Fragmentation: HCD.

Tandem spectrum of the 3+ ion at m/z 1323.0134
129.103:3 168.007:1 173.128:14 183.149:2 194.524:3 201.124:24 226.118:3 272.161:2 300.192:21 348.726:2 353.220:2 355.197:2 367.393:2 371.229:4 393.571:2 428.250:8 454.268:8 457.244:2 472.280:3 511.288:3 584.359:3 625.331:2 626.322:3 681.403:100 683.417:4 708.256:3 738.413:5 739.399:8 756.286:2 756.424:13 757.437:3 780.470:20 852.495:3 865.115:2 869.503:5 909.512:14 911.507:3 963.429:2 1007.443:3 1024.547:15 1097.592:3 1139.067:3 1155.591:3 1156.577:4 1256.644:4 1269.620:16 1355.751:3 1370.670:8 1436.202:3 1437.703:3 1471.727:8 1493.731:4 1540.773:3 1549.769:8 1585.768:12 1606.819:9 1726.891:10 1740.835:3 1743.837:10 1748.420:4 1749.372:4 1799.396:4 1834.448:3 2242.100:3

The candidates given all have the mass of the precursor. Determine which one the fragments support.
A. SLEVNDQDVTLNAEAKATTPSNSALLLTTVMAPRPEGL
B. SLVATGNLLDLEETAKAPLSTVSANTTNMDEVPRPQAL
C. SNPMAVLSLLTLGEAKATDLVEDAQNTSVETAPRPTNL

B (SLVATGNLLDLEETAKAPLSTVSANTTNMDEVPRPQAL). b and y ions with a match: 2 for A, 23 for B and 2 for C.

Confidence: confident
Peak labels: 173.128 [a2] | 201.124 [b2] | 226.118 [internal PQ] | 272.161 [internal VAT] | 300.192 [b3] | 353.220 [b4-H2O] | 371.229 [b4] | 428.250 [y4] | 454.268 [b5-H2O] | 472.280 [b5] | 511.288 [b6-H2O] | 584.359 [y5] | 625.331 [b7-H2O] | 626.322 [b7-NH3] | 681.403 [y6] | 738.413 [b8-H2O] | 739.399 [b8-NH3] | 756.424 [b8] | 780.470 [y7] | 852.495 [b9-NH3] | 869.503 [b9] | 909.512 [y8] | 1024.547 [y9] | 1155.591 [y10] | 1156.577 [y22++] | 1269.620 [y11] | 1370.670 [y12] | 1471.727 [y13] | 1540.773 [y29-H2O++] | 1549.769 [y29++] | 1585.768 [y14] | 1726.891 [b17] | 1743.837 [y16] | 1748.420 [y33++] | 1834.448 [y35++]